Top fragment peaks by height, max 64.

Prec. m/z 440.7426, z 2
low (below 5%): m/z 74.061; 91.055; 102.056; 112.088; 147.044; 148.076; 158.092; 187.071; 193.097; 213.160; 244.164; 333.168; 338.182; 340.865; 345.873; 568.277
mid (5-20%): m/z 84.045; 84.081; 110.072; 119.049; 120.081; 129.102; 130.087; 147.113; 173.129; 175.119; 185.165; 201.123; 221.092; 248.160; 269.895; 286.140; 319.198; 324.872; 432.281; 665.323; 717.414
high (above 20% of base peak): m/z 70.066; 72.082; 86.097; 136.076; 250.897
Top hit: YGEVLATK
Confidence: 99%
Lower-ranked matches: nothing close
Elemental formula: C40H65N9O13
Error: +0.5 ppm
Explained intensity: 64%
Backbone bonds with an ion: 6 of 7
Residues the ladder does not order: E3-V4
Labelled peaks:
m/z 72.082: imm. V
m/z 74.061: imm. T
m/z 84.045: imm. E-18
m/z 84.081: imm. K-17
m/z 86.097: imm. L/I
m/z 102.056: imm. E
m/z 129.102: y1-18
m/z 130.087: y1-17
m/z 136.076: imm. Y
m/z 147.113: y1
m/z 185.165: int VL-28
m/z 187.071: int GE
m/z 193.097: a2
m/z 213.160: int VL
m/z 221.092: b2
m/z 248.160: y2
m/z 286.140: int GEV
m/z 319.198: y3
m/z 432.281: y4
m/z 717.414: y7

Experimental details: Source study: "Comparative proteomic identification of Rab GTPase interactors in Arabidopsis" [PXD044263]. In terms of species, the sample is from Arabidopsis thaliana. Conditions of this sample: strain: Col-0; material: roots; treatment: naphthyl acetic acid; dose: 5 µM; time: 3 days after treatment (17 days growth); medium: 0.3x Murashige and Skoog, 1% sucrose, liquid; extract: anti-GFP co-immunoprecipitation of crosslinked microsomes. Proteolytic enzyme: trypsin. Spectrometer: Q Exactive.